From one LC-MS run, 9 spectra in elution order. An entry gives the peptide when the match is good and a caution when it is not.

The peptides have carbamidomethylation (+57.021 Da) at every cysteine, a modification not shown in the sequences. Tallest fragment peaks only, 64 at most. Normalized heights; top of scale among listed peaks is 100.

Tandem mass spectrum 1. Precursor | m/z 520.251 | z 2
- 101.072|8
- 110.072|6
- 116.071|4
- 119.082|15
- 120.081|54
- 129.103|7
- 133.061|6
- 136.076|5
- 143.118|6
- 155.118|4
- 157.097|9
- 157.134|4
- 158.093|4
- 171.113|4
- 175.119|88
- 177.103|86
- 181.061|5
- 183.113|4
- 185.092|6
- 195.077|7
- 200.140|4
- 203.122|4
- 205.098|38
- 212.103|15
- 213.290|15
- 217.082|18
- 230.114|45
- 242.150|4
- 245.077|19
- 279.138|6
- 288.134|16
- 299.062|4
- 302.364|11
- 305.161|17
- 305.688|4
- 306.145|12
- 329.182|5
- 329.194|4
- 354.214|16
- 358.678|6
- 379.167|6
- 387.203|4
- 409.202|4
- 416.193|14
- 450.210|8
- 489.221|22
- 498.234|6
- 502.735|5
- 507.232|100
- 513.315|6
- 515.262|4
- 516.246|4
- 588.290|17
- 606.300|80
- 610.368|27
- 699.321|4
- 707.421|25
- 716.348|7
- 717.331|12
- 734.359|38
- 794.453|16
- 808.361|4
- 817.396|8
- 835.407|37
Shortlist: not identified

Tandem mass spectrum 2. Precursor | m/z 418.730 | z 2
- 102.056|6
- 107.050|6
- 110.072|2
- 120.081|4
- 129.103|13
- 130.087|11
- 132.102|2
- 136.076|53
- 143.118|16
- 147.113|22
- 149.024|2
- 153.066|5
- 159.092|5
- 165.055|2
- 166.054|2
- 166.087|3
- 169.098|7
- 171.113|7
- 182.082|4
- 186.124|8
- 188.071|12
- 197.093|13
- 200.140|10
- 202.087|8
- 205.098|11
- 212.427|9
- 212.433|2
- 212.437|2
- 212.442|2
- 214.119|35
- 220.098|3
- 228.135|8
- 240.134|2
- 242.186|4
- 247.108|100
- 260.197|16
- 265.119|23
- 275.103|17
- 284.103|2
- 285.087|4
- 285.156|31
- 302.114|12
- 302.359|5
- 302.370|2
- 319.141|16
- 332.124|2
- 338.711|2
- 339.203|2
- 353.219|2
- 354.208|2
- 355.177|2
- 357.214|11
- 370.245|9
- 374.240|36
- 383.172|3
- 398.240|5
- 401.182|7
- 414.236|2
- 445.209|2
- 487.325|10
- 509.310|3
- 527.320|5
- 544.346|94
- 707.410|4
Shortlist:
1. EYGLNIK (0.98)
Calculated monoisotopic mass: 835.4440 Da
Identified fragments: [(147.113, "y1"), (260.197, "y2"), (374.240, "y3"), (487.325, "y4"), (544.346, "y5"), (707.410, "y6"), (354.208, "y6^2"), (129.103, "y1-H2O"), (130.087, "y1-NH3"), (242.186, "y2-H2O"), (357.214, "y3-NH3"), (527.320, "y5-NH3"), (275.103, "b2-H2O"), (332.124, "b3-H2O"), (445.209, "b4-H2O"), (102.056, "a1"), (265.119, "a2"), (143.118, "int GL-CO"), (171.113, "int GL"), (200.140, "int LN-CO"), (228.135, "int LN"), (285.156, "int GLN"), (398.240, "int GLNI"), (136.076, "immonium Y")]

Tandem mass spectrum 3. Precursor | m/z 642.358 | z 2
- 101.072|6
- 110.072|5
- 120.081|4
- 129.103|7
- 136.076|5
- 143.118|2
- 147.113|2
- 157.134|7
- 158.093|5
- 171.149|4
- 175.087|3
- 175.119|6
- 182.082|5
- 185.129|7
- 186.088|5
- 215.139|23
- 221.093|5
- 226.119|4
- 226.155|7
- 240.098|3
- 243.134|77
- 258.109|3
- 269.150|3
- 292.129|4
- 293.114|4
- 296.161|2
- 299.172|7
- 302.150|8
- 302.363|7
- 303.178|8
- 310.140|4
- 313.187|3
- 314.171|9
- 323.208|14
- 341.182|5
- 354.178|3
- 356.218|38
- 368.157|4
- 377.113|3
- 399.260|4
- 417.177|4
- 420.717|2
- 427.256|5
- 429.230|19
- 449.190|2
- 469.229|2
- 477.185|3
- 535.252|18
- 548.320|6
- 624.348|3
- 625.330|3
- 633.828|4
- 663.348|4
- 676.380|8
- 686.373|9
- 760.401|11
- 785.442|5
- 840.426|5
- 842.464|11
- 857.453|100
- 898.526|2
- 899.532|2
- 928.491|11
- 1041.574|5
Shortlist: unassigned

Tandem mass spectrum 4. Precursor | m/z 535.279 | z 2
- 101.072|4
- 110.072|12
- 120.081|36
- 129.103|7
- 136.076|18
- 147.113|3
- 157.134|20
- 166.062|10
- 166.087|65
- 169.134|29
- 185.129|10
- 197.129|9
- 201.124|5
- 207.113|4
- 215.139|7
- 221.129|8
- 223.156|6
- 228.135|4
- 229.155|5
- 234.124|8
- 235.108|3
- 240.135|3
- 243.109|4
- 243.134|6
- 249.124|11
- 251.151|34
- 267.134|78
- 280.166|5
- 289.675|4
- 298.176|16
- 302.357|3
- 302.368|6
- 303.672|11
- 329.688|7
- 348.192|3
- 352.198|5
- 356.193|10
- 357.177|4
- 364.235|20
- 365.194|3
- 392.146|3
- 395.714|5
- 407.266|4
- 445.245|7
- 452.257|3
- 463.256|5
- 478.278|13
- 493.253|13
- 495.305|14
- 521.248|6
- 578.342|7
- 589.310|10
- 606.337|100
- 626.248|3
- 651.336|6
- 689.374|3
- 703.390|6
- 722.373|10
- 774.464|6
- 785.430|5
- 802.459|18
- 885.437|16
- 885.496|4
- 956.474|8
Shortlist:
1. LAYADEFIK (0.75)
2. another sequence or form (0.25)
Identified fragments: [(147.113, "y1"), (407.266, "y3"), (651.336, "y5"), (722.373, "y6"), (885.437, "y7"), (956.474, "y8"), (185.129, "b2"), (348.192, "b3"), (129.103, "y1-H2O"), (157.134, "a2"), (120.081, "immonium F"), (136.076, "immonium Y")]

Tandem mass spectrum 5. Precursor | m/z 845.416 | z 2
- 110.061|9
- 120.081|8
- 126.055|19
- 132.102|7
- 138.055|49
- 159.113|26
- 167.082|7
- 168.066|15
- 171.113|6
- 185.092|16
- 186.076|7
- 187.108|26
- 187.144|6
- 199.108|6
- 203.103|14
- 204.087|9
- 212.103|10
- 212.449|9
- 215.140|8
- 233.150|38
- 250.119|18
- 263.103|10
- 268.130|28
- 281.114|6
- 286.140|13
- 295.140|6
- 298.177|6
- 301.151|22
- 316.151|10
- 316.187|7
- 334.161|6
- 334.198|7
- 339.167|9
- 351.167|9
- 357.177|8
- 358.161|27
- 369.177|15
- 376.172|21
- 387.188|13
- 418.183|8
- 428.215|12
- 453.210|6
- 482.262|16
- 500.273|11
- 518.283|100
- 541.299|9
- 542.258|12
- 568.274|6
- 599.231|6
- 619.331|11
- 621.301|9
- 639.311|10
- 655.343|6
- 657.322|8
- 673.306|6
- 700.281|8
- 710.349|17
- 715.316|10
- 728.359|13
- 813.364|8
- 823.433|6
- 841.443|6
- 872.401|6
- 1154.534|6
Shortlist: none found

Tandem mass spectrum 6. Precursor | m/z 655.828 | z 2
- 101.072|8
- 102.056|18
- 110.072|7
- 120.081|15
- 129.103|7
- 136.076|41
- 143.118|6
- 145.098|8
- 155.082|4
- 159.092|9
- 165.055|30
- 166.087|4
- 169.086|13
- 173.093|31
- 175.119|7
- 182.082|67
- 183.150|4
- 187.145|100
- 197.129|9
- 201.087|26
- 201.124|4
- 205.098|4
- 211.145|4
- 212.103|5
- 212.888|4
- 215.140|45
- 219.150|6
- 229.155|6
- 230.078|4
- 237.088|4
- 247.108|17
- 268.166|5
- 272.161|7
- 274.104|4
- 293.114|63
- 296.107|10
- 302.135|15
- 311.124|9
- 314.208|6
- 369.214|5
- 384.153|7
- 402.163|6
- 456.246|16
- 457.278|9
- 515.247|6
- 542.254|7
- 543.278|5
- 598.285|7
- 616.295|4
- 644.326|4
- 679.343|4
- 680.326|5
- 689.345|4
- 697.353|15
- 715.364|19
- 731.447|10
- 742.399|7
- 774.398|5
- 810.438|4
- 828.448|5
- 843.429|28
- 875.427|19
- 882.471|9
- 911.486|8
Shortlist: not identified

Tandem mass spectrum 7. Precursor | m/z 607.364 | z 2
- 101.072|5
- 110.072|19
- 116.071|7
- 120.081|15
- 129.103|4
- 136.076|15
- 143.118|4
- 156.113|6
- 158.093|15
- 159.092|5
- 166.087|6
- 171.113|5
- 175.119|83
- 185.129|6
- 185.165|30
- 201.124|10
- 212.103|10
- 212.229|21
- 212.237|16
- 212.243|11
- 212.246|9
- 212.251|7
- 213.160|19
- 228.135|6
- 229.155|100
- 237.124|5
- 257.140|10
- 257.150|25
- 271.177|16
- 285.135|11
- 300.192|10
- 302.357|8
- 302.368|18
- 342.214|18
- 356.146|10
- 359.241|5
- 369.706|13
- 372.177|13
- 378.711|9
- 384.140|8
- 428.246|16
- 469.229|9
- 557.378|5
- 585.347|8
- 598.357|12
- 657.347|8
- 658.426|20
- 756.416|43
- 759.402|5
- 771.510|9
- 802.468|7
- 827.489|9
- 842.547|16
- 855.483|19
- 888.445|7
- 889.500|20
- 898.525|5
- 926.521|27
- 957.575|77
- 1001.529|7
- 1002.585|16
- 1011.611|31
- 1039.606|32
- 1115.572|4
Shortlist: unknown

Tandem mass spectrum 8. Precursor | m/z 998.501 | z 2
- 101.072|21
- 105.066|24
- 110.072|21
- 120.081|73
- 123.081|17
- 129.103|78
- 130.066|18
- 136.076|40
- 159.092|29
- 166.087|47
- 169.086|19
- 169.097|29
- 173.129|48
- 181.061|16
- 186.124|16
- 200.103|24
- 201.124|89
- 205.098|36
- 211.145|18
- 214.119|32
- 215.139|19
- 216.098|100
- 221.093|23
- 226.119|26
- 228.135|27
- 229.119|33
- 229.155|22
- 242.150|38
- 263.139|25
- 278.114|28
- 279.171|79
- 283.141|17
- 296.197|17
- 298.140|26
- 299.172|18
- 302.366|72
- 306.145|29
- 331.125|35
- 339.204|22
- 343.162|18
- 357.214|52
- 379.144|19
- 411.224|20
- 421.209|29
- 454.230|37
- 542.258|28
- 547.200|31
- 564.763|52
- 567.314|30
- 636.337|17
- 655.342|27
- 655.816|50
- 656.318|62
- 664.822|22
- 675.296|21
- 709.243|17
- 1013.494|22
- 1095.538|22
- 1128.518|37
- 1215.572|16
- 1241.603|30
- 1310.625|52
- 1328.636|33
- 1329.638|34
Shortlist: no confident match

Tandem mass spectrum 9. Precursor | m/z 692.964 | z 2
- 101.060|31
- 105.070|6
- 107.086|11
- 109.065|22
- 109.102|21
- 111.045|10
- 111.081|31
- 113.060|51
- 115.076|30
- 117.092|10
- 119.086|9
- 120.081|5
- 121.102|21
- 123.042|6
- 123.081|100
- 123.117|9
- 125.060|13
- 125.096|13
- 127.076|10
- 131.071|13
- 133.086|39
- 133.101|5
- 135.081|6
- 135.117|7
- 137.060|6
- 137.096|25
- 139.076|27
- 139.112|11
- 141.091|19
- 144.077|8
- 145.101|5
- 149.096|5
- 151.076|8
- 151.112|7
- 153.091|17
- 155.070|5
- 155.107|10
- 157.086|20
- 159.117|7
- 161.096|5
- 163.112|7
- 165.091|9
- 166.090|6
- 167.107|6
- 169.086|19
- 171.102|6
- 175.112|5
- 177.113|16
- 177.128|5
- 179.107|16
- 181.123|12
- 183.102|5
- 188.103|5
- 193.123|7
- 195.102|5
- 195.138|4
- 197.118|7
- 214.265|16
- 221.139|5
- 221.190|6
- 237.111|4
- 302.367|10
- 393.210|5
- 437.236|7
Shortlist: unidentified

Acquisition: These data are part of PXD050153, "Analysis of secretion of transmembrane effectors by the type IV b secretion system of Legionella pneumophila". Sample origin: Legionella pneumophila. Sucrose gradient membrane fractionation into 12 fractions, optional 8 M urea extraction, SDS-PAGE, in-gel trypsin/chymotrypsin digestion; Easy-nLC 1200 reversed phase 57 or 87 min gradient, Q Exactive HF data-dependent HCD. The enzyme used for digestion was trypsin. Frag. method: HCD.